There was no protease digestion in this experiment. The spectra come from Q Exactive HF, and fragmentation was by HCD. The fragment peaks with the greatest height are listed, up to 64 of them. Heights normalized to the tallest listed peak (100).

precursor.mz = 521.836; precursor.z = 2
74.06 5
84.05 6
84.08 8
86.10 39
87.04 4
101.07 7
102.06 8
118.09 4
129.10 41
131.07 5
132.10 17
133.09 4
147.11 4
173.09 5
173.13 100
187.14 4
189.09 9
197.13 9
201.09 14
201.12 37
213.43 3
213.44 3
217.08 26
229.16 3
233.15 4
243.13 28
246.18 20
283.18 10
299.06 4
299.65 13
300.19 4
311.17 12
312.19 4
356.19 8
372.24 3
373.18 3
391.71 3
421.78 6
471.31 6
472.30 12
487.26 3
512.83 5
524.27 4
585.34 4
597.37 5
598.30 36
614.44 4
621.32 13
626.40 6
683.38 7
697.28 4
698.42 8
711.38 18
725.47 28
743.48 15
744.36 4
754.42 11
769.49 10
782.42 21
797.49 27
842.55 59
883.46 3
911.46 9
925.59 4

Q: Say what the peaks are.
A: 118.09 = y1; 246.18 = y2; 614.44 = y5; 743.48 = y6; 372.24 = y6++; 842.55 = y7; 421.78 = y7++; 471.31 = y8++; 201.12 = b2; 300.19 = b3; 585.34 = b5; 698.42 = b6; 797.49 = b7; 925.59 = b8; 229.16 = y2-NH3; 725.47 = y6-H2O; 74.06 = a1; 173.13 = a2; 769.49 = a7; 512.83 = prec-H2O++; 84.05 = immonium E-H2O; 84.08 = immonium K-NH3; 86.10 = immonium L/I; 102.06 = immonium E

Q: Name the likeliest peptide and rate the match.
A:
#1 TVVERLVKV, probability 0.99